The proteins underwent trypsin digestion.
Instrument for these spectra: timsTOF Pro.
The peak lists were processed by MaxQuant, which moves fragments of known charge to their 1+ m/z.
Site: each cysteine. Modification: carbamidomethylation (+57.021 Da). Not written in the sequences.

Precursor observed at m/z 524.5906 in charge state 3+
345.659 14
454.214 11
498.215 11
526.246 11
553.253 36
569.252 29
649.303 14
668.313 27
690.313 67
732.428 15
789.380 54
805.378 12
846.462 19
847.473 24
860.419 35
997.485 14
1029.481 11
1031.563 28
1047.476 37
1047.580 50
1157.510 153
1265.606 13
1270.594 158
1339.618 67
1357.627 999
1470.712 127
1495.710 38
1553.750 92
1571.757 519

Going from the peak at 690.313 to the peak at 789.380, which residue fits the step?
With a residue mass of 99.068, valine (V) matches the gap of 99.067.

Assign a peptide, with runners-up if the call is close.
TLSLCHAVHFCAR (prob. 99%)

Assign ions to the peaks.
  345.659 y5++
  498.215 int SLCH
  553.253 y4
  690.313 y5
  789.380 y6
  860.419 y7
  997.485 y8
  1157.510 y9
  1270.594 y10
  1339.618 y11-H2O
  1357.627 y11
  1470.712 y12
  1571.757 p